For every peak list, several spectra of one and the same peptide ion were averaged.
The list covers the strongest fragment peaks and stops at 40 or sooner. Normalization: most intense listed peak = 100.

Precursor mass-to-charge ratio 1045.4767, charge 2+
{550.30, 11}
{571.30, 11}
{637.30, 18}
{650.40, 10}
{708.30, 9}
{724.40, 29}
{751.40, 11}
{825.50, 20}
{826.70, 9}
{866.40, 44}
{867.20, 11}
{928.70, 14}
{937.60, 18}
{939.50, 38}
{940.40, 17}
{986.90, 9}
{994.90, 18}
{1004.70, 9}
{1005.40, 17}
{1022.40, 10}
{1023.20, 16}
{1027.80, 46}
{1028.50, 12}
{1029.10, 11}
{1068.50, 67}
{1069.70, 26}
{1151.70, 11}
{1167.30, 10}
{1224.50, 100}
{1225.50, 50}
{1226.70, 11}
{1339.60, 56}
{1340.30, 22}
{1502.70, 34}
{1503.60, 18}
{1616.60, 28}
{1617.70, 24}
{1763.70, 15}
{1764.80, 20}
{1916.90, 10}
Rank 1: TPQFNYDGVENTSSFVER
Match probability: 99%
Alternative assignments: none
Formula: C91H132N24O33
Calculated mass: 2088.9389 Da
Share of listed intensity explained: 76%
Organism: Schizosaccharomyces pombe
Order not fixed by the main ion series: P2-Q3, G8-V9, F15-R18
Annotated peaks:
| m/z | ion |
|---|---|
| 550.30 | y4 |
| 637.30 | y5 |
| 724.40 | y6 |
| 825.50 | y7 |
| 939.50 | y8 |
| 1068.50 | y9 |
| 1224.50 | y11 |
| 1339.60 | y12 |
| 1502.70 | y13 |
| 1616.60 | y14 |
| 1763.70 | y15 |
| 994.90 | y17++ |
| 751.40 | b6 |
| 866.40 | b7 |
| 1022.40 | b9 |
| 937.60 | y16-H2O++ |
| 571.30 | b5-NH3 |
| 1005.40 | b9-NH3 |
| 940.40 | y8 M+1 |
| 1069.70 | y9 M+1 |
| 1225.50 | y11 M+1 |
| 1503.60 | y13 M+1 |
| 1617.70 | y14 M+1 |
| 1764.80 | y15 M+1 |

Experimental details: This sample is of Schizosaccharomyces pombe origin. Precursors were fragmented using CID. MS2 resolution: low (0.5 m/z tolerance).